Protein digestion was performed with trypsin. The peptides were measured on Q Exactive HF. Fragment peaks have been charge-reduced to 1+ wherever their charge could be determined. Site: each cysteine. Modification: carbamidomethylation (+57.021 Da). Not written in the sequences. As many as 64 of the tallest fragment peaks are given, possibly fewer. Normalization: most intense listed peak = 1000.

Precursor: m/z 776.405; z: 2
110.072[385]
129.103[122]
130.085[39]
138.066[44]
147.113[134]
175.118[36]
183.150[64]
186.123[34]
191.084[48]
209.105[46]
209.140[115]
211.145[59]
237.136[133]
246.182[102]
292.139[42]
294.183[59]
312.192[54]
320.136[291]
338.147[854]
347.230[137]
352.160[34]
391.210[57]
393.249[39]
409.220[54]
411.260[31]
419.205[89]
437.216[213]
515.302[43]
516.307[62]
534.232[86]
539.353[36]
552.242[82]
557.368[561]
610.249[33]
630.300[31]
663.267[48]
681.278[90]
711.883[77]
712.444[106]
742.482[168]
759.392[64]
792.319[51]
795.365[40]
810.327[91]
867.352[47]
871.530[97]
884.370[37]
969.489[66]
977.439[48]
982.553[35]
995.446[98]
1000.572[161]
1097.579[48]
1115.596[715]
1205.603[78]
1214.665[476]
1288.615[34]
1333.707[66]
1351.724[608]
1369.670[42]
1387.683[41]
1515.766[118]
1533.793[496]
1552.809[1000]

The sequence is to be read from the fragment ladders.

The precursor sits at m/z 776.405 with charge 2+, so the neutral mass is 1550.795 Da.

y series | from C-terminus | start H2O + H+ (19.018):
y1 147.113: +128.095 = K
y2 246.182: +99.069 = V
y3 347.230: +101.048 = T
y5 557.368: +210.138 = a gap (could be L/I + P, in either order)
y7 742.482: +185.114 = a gap (could be G + K, in either order)
y8 871.530: +129.048 = E
y9 1000.572: +129.042 = E
y10 1115.596: +115.024 = D
y11 1214.665: +99.069 = V
y12 1351.724: +137.059 = H
Difference between MH+ and the last y ion: 200.08 = a gap (could be A + E, in either order)

Start at 1.007 (a proton) and follow the b series from the N-terminus:
b 338.147: +337.140 = an unassigned stretch
b 437.216: +99.069 = V
b 552.242: +115.026 = D
b 810.327: +258.085 = possibly E + E
b 867.352: +57.025 = G
b 995.446: +128.094 = K

These steps get as far as [gap 200.08]HVDEEGK[gap 210.138]TVK, leaving the gaps open.

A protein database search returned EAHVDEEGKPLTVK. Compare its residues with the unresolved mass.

EA weighs 200.080, for the gap of 200.08.
PL weighs 210.137, for the gap of 210.138.
Whole peptide: calculated 1550.794 Da, measured 1550.795.

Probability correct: 0.99
Peak labels:
mz,ion
147.113,y1
246.182,y2
347.230,y3
557.368,y5
742.482,y7
871.530,y8
1000.572,y9
1115.596,y10
1214.665,y11
1351.724,y12
711.883,y13²⁺
338.147,b3
437.216,b4
552.242,b5
810.327,b7
867.352,b8
995.446,b9
129.103,y1-H2O
130.085,y1-NH3
539.353,y5-H2O
982.553,y9-H2O
1097.579,y10-H2O
1333.707,y12-H2O
320.136,b3-H2O
419.205,b4-H2O
534.232,b5-H2O
792.319,b7-H2O
977.439,b9-H2O
1288.615,b12-H2O
1387.683,b13-H2O
409.220,a4
183.150,internal PL-CO
186.123,internal GK
209.105,internal AH
209.140,internal HV-CO
211.145,internal PL
237.136,internal HV
294.183,internal PLT-H2O
312.192,internal PLT
352.160,internal HVD
411.260,internal PLTV
110.072,Imm-H